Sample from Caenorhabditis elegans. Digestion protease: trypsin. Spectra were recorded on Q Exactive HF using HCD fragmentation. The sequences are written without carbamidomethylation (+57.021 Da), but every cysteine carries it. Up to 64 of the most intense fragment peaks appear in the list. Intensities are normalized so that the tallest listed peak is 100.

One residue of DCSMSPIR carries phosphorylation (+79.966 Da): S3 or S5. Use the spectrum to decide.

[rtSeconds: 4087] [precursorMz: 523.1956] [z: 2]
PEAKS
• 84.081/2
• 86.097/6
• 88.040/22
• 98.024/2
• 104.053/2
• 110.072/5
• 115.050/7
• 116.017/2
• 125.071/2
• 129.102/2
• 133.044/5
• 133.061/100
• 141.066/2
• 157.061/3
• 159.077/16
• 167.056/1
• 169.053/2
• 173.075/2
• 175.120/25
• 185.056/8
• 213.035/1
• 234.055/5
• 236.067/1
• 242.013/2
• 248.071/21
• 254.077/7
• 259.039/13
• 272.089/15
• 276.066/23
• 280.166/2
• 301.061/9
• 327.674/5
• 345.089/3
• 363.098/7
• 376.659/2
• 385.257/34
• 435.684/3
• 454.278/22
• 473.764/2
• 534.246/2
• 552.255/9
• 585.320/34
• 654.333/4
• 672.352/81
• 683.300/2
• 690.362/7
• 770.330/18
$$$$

The location is S5: DCSMS[+79.9663]PIR. For b3 at 363.098, y4 at 552.255 and y5 at 683.300, S5 gives a match and placement on S3 gives none.

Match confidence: 0.99
Peak labels: [(175.12, "y1 +R"), (385.26, "y3 +PI"), (552.26, "y4 +S[+79.9663]"), (683.30, "y5 +M"), (770.33, "y6 +S"), (276.07, "b2 +DC"), (363.10, "b3 +S"), (454.28, "y4-98"), (534.25, "y4-18"), (585.32, "y5-98"), (672.35, "y6-98"), (345.09, "b3-18"), (88.04, "a1"), (248.07, "a2"), (86.10, "Imm-L/I"), (104.05, "Imm-M"), (133.04, "Imm-C(cam)")]